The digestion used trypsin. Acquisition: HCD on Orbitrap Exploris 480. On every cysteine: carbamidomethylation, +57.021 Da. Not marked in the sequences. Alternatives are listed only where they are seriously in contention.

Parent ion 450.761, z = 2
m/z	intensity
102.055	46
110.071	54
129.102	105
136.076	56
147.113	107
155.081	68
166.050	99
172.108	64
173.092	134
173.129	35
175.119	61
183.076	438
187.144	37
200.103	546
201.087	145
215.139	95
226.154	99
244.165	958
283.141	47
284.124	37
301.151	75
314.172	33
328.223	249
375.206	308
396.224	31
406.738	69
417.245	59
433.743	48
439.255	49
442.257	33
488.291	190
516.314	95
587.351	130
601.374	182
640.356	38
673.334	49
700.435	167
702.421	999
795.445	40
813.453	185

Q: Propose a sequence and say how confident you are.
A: AELAVIER (99%)

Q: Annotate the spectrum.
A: Imm-E 102.055 | a2 173.092 | y1 175.119 | b2-H2O 183.076 | b2 201.087 | b3 314.172 | y3 417.245 | y4 516.314 | y5 587.351 | y6 700.435
Probable co-eluting peptide: AQTLLMPK [z=2] - y1 147.113 | b2 200.103 | y2 244.165 | b3 301.151 | y3 375.206 | y4 488.291 | y5 601.374 | y6 702.421